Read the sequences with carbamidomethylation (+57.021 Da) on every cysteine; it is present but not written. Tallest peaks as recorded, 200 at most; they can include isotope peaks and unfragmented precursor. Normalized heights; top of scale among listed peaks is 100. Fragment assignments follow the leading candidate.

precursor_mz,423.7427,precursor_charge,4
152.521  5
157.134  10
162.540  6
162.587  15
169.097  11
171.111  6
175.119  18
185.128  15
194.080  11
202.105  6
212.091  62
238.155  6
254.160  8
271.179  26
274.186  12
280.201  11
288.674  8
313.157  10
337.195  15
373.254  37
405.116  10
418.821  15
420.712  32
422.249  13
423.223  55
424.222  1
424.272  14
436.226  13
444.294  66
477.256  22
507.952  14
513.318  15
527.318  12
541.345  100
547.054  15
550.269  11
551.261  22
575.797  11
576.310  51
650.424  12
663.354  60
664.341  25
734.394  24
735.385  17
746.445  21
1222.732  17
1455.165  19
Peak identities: 175.119 (y1 +R) | 274.186 (y2 +V) | 373.254 (y3 +V) | 444.294 (y4 +A) | 541.345 (y5 +P) | 271.179 (y5++) | 507.952 (y13+++) | 171.111 (b2 +AV) | 576.310 (b10++) | 746.445 (b7-H3PO4) | 527.318 (b10-H3PO4++) | 169.097 (int PA) | 254.160 (int PR)
Matches:
1. AVPRPRS[Phospho]PPLPAVVR (99%)
PTMs: phosphorylation on S7
Calculated monoisotopic mass: 1690.9396 Da
Error: +1.2 ppm
Protein: MORC family CW-type zinc finger protein 2A-like (LOC113042909, A0A6P6JDV4)
Protein positions: 616-630

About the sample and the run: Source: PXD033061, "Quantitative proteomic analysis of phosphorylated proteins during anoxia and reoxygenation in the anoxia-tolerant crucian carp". The origin of the sample is Carassius carassius. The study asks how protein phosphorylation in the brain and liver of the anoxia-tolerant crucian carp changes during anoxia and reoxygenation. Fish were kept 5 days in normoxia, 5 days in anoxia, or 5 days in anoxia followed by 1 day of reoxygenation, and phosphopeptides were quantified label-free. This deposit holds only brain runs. The sample: material: brain; extract: phosphopeptides (TiO2 enrichment). Proteolysis: trypsin. Instrument: Q Exactive.